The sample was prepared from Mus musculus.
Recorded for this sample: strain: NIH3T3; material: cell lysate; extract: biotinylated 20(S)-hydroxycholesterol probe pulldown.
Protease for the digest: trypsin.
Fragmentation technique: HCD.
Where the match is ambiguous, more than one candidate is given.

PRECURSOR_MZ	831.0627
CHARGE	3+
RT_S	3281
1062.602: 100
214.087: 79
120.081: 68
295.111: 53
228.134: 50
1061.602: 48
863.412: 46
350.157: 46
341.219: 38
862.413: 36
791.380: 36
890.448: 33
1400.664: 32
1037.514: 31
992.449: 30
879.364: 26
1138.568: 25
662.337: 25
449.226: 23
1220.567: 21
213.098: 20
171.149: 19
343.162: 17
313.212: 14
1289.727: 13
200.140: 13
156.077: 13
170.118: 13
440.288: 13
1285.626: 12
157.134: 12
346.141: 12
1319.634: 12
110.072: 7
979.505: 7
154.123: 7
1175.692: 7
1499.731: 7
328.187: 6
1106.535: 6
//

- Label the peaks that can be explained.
  imm. H	110.07
imm. F	120.08
y1	156.08
int(NL-CO)	200.14
y2	213.10
int(NL)	228.13
b2	295.11
int(LVD)	328.19
int(VEN)	343.16
y3	350.16
y4	449.23
y6	662.34
y7	791.38
b8	879.36
y8	890.45
b9	992.45
y9	1037.51
y10	1138.57
y11	1285.63
y12	1400.66
y13	1499.73

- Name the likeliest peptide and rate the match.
  FM[Oxidation]IGNGENLVDFTFVENVVHGH (firm)